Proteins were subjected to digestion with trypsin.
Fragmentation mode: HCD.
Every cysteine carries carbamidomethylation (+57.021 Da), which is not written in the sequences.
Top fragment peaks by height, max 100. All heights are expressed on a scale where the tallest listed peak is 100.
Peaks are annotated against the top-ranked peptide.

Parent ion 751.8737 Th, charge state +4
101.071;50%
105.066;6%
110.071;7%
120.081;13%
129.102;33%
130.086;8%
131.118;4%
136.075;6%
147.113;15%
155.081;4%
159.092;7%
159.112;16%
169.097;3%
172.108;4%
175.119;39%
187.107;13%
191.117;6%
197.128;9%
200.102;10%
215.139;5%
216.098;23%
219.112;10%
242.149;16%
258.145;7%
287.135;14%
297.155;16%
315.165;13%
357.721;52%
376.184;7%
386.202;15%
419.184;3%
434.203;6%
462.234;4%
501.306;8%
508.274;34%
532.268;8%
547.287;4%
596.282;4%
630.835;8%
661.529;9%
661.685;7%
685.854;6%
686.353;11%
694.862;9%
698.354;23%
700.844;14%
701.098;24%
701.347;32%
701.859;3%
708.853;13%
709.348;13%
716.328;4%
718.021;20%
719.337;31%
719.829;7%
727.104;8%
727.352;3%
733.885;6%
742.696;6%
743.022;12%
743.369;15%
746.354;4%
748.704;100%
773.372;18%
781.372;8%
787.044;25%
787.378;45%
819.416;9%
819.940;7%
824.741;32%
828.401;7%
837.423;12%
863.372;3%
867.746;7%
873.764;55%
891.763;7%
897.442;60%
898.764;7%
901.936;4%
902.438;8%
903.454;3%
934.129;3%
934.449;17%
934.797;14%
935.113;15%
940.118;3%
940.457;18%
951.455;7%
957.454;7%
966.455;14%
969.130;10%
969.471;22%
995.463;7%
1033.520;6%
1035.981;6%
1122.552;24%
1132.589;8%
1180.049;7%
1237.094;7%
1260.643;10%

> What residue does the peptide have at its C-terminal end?
It is arginine (R).

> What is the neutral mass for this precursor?
From (m/z − 1.00728) × 4 we get 3003.466 Da.

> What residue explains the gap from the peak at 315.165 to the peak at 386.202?
The gap is 71.037, which matches alanine (A), residue mass 71.037.

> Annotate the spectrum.
175.119: y1 | 357.721: y6 2+ | 508.274: y8 2+ | 708.853: y12 2+ | 773.372: y13 2+ | 837.423: y14 2+ | 901.936: y15 2+ | 966.455: y16 2+ | 1122.552: y19 2+ | 748.704: y19 3+ | 787.044: y20 3+ | 824.741: y21 3+ | 873.764: y22 3+ | 897.442: y23 3+ | 969.130: y25 3+ | 727.104: y25 4+ | 187.107: b2 | 315.165: b3 | 386.202: b4 | 902.438: b16 2+ | 995.463: b18 2+ | 867.746: b23 3+ | 957.454: y16-H2O 2+ | 169.097: b2-H2O | 297.155: b3-H2O | 743.369: b7-H2O | 159.112: a2 | 172.108: internal-QA-CO | 191.117: internal-AF-CO | 200.102: internal-QA | 216.098: internal-SQ | 219.112: internal-AF | 258.145: internal-KE | 287.135: internal-SQA | 376.184: internal-FLD | 434.203: internal-SQAF | 101.071: immonium Q | 120.081: immonium F | 159.092: immonium W | 727.352: y25 4+ iso1 | 787.378: y20 3+ iso1 | 969.471: y25 3+ iso1

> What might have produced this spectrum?
VSQAFLDPSKEEKETNADWDGRPTKR, 99%